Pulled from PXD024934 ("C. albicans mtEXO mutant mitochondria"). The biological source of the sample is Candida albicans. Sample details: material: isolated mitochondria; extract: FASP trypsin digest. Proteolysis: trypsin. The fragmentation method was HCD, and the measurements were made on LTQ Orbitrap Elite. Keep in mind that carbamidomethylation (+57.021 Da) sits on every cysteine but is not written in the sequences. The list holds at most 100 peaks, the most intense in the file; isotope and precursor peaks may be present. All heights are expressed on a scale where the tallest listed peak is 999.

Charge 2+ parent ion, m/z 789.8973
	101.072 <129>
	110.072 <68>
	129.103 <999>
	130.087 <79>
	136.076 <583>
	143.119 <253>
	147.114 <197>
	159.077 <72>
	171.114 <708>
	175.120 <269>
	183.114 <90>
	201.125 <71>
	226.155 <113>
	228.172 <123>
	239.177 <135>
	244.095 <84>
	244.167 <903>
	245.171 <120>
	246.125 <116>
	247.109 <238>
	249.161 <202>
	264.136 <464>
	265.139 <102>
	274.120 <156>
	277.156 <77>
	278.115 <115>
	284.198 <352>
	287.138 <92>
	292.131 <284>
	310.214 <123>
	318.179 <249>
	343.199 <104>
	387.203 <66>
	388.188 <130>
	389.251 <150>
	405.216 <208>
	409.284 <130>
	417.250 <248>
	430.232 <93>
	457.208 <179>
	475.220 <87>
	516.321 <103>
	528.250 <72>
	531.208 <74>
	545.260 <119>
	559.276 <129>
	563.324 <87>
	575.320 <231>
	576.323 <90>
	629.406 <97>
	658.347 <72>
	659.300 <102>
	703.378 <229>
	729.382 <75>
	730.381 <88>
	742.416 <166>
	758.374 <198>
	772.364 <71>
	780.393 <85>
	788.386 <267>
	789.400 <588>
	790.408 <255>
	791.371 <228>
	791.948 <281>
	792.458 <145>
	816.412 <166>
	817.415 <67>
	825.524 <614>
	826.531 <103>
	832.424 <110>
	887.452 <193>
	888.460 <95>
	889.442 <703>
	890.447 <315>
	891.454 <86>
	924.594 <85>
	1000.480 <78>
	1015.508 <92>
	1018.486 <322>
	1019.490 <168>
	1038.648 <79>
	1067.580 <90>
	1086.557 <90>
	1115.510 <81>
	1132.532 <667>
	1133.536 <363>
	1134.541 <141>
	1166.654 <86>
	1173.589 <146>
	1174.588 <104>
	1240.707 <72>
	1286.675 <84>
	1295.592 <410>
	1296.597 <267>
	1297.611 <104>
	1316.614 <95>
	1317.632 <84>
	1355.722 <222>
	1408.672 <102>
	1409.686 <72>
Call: VALYNEGEQGETIR (prob. 0.99)
Mods: none
Molecular formula: C67H107N19O25
Bond coverage: 10 of 13
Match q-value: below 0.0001
From protein: Elongation factor G, mitochondrial (MEF1, Q5AL45)
Protein's organism: Candida albicans
Observed mass: 1577.780 Da
Order not fixed by the main ion series: V1-A2, G10-E11, T12-I13
Matched peaks: b2 at 171.11, y8 at 889.44, y10 at 1132.53, Y immonium at 136.08, y11 at 1295.59, y10 isotope at 1133.54, b3 at 284.20, y9 at 1018.49, y8 isotope at 890.45, y1 at 175.12, y11 isotope at 1296.60, a2 at 143.12, y5 at 575.32, y6 at 703.38, y9 isotope at 1019.49, y3 at 389.25, y10 2nd isotope at 1134.54, Q immonium at 101.07, y7 at 832.42, y11 2nd isotope at 1297.61, y12 at 1408.67, y5 isotope at 576.32, y8 2nd isotope at 891.45, y10-NH3 at 1115.51, y9-H2O at 1000.48, y12 isotope at 1409.69